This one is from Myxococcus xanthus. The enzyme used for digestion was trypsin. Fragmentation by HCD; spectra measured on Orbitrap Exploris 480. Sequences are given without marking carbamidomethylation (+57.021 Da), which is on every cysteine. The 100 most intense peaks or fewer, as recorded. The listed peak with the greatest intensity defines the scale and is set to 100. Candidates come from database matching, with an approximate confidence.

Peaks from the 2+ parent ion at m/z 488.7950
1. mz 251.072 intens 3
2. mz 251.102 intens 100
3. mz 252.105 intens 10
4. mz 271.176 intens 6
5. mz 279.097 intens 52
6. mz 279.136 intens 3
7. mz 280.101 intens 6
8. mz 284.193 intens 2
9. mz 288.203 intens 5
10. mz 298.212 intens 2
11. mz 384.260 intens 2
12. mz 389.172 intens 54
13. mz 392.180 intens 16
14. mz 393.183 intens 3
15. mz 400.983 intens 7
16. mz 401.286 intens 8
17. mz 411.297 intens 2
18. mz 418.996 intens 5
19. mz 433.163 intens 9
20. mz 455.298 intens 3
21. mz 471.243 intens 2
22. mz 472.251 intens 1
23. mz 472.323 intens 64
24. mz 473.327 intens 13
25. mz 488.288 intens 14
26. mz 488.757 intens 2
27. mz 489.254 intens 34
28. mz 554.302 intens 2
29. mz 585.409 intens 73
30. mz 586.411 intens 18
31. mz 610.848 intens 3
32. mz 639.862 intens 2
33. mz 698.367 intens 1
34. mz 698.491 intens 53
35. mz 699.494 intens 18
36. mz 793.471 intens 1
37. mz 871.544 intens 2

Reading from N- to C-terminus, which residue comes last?
It is arginine (R).

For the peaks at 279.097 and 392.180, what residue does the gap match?
The gap comes to 113.083. The residue that fits is leucine or isoleucine (L/I), residue mass 113.084.

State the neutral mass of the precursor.
It is 975.575 Da, since (m/z − 1.00728) × 2 gives that value.

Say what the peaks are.
251.102 a2 | 252.105 a2+i | 271.176 y2-NH3 | 279.097 b2 | 280.101 b2+i | 288.203 y2 | 298.212 internal LIA | 384.260 y3-NH3 | 392.180 b3 | 393.183 b3+i | 401.286 y3 | 411.297 internal LIAL | 455.298 y4-NH3 | 472.323 y4 | 473.327 y4+i | 585.409 y5 | 586.411 y5+i | 698.491 y6 | 699.494 y6+i

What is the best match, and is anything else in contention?
  DYLIALLR (0.99)

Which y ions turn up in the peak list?
y2, y3, y4, y5 and y6.

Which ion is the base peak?
The ion a2 gives the peak at m/z 251.102; it corresponds to the first 2 residues (DY), charge 1+, minus CO.